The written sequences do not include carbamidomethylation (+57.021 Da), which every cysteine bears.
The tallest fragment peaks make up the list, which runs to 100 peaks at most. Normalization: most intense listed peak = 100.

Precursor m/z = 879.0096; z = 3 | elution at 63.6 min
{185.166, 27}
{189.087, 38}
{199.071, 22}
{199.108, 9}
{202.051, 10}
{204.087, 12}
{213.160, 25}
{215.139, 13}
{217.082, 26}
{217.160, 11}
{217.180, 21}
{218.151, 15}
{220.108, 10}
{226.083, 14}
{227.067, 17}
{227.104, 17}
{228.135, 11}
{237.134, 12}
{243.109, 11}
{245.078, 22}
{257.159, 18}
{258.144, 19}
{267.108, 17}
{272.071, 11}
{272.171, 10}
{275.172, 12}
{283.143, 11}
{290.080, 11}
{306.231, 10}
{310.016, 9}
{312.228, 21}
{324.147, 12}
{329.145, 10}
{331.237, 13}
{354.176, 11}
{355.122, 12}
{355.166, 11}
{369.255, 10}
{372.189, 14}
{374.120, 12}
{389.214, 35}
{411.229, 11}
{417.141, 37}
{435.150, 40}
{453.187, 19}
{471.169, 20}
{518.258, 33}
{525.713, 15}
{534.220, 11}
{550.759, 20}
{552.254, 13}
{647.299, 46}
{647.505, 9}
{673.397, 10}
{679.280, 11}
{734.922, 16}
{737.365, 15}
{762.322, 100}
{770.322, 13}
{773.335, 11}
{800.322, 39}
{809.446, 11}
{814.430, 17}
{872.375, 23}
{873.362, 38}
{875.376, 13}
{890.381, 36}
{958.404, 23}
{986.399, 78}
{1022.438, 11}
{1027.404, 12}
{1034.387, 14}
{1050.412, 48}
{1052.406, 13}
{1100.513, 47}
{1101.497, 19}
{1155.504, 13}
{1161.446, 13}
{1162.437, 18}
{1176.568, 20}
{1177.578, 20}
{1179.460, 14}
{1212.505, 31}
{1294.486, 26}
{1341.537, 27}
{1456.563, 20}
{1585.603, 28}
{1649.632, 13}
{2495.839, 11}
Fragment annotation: 275.172 -> y2+, 389.214 -> y3+, 518.258 -> y4+, 647.299 -> y5+, 762.322 -> y6+, 890.381 -> y7+, 1050.412 -> y8+, 525.713 -> y8++, 1179.460 -> y9+, 1294.486 -> y10+, 1649.632 -> y13+, 217.082 -> b2+, 435.150 -> b3+, 534.220 -> b4+, 800.322 -> b6+, 986.399 -> b7+, 1212.505 -> b9+, 1341.537 -> b10+, 1456.563 -> b11+, 1585.603 -> b12+, 257.159 -> y2-H2O+, 258.144 -> y2-NH3+, 372.189 -> y3-NH3+, 872.375 -> y7-H2O+, 873.362 -> y7-NH3+, 1161.446 -> y9-H2O+, 1162.437 -> y9-NH3+, 199.071 -> b2-H2O+, 417.141 -> b3-H2O+, 189.087 -> a2+, 958.404 -> a7+, 199.108 -> int PE-CO, 227.067 -> int ED-H2O, 227.104 -> int PE, 243.109 -> int NQ, 245.078 -> int ED, 267.108 -> int EH, 272.071 -> int EC-H2O, 290.080 -> int EC, 324.147 -> int HW, 374.120 -> int EED, 453.187 -> int EHW, 471.169 -> int PEED, 552.254 -> int VEHW
Candidate: DTW[Dioxidation]VEHWPEEDECQDEENQK [90%]
Precursor mass error: -0.7 ppm
Matched intensity: 64%
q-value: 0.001
Protein match: Complement C3 (C3, P01024)
Taxon: Homo sapiens
Precursor neutral mass: 2634.007 Da
Residues whose order the peaks leave open: D1-T2, E5-H6, P8-E9, Q19-K20

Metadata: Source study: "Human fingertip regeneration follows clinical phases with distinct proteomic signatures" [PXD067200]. The specimen is from Homo sapiens. The peptides result from digestion with trypsin. Instrument | Q Exactive HF.